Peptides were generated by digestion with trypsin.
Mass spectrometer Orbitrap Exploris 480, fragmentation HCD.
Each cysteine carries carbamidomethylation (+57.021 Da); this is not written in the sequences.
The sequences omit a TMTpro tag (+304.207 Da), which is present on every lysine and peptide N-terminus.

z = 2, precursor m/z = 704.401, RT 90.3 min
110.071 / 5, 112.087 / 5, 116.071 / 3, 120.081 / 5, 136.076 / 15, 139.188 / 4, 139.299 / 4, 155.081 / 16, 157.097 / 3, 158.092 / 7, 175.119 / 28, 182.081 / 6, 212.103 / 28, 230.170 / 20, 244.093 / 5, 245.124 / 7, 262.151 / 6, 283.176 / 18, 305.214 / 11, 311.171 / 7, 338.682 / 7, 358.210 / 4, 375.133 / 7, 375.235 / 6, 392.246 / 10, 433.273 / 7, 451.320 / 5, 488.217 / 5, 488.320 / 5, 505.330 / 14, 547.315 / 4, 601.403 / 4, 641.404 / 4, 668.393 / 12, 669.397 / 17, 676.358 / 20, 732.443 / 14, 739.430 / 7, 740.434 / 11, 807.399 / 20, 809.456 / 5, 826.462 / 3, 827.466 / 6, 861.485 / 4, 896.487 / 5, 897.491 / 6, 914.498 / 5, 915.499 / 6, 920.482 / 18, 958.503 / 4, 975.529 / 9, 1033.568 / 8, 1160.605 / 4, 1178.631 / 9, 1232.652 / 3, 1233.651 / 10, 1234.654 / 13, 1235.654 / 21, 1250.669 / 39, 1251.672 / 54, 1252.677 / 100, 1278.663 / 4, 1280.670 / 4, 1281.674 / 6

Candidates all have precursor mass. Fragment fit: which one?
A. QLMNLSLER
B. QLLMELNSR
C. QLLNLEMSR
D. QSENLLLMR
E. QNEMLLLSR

Option: E; peptide: QNEMLLLSR. Ion types: b and y; matched: 3 for A, 4 for B, 4 for C, 3 for D and 14 for E.

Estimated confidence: 99%
Matched peaks: 175.119 (y1); 807.399 (b4); 676.358 (b3); 920.482 (b5); 732.443 (y6); 305.214 (intact tag); 975.529 (y8); 1033.568 (b6); 433.273 (b1); 375.133 (int NEM); 245.124 (y2-NH3); 158.092 (y1-NH3); 262.151 (y2); 375.235 (y3); 488.320 (y4); 488.217 (int NEML); 112.087 (R-NH3 immonium); 547.315 (b2); 861.485 (y7); 958.503 (y8-NH3); 358.210 (y3-NH3); 601.403 (y5)